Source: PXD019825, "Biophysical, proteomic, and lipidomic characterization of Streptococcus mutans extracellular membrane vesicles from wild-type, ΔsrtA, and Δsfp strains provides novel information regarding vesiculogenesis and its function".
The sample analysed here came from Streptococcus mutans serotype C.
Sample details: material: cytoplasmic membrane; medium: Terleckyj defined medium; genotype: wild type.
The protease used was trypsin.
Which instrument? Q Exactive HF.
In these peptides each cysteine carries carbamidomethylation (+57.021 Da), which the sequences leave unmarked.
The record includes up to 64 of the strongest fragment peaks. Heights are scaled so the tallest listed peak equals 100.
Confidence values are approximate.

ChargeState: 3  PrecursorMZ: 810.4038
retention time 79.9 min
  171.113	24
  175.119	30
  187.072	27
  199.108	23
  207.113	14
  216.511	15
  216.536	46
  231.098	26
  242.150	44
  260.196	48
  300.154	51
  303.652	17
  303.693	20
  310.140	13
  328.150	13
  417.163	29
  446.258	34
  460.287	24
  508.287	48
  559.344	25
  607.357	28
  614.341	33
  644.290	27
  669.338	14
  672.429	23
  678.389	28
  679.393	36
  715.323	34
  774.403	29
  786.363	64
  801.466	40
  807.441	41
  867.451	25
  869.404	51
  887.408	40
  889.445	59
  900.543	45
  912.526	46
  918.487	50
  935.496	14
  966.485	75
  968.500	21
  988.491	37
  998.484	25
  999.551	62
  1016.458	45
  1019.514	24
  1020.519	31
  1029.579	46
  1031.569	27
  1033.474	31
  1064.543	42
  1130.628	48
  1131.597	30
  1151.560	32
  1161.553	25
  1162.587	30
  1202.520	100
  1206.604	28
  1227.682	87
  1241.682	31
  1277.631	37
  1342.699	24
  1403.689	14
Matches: {"KQEEEAATEADPTEVELLADIK": "confident, 99%"}
Formula: C103H169N25O42
Mass error: +1.6 ppm
Intensity explained: 41%
Backbone bonds with an ion: 15 of 21
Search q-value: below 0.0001
Source protein: Large-conductance mechanosensitive channel (mscL, A0AAX1K4D4)
Protein positions: 99-120
Stretches of unproven order: K1-E5, A19-D20, I21-K22
Interpreted peaks: 1202.520 is b11, 1227.682 is y11, 786.363 is b7, 300.154 is int. LAD, 869.404 is b8-H2O, 260.196 is y2, 1130.628 is y10, 1029.579 is y9, 1016.458 is b9, 900.543 is y8, 801.466 is y7, 887.408 is b8, 715.323 is b6, 446.258 is y4, 614.341 is y11 2+, 417.163 is int. TEAD, 644.290 is b5, 559.344 is y5, 1342.699 is y12, 672.429 is y6, 328.150 is int. PTE, 310.140 is int. PTE-H2O